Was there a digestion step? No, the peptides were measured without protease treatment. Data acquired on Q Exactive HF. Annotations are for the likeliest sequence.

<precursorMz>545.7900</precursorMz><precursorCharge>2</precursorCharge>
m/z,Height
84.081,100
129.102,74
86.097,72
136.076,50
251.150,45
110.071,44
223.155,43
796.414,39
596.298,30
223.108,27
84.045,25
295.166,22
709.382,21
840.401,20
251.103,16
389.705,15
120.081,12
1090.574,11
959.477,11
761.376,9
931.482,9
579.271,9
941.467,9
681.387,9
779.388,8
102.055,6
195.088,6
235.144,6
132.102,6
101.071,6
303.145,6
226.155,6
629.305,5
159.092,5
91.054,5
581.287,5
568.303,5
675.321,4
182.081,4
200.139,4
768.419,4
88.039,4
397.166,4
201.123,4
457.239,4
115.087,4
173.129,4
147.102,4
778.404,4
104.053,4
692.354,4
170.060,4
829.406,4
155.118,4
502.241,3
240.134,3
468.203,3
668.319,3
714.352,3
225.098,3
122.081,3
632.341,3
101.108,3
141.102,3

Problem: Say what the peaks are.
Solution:
y1 +L	132.102
y2 +Y	295.166
y5 +HIS	632.341
b2 +KA	200.139
b5 +MQH	596.298
b6 +I	709.382
b7 +S	796.414
b8 +Y	959.477
b5-NH3	579.271
b6-NH3	692.354
b7-H2O	778.404
b7-NH3	779.388
b7-H2O++	389.705
b8-H2O	941.467
a1	101.108
a5	568.303
a6	681.387
a7	768.419
a8	931.482
p	1090.574
internal MQH	397.166
internal AMQH	468.203
imm Q-NH3	84.045
imm K-NH3	84.081
imm L/I	86.097
imm Q	101.071
imm M	104.053
imm H	110.071
imm Y	136.076

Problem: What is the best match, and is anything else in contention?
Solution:
1. KAMQHISYL, probability 99%

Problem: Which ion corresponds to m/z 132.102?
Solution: That's y1 at m/z 132.102, in other words the last residue (L), charge 1+.

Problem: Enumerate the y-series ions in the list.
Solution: y1, y2 and y5.

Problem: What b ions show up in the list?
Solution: b2, b5, b6, b7 and b8.

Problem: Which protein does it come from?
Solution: Calsyntenin-1 (CLSTN1, O94985, Homo sapiens), residues 600 to 608.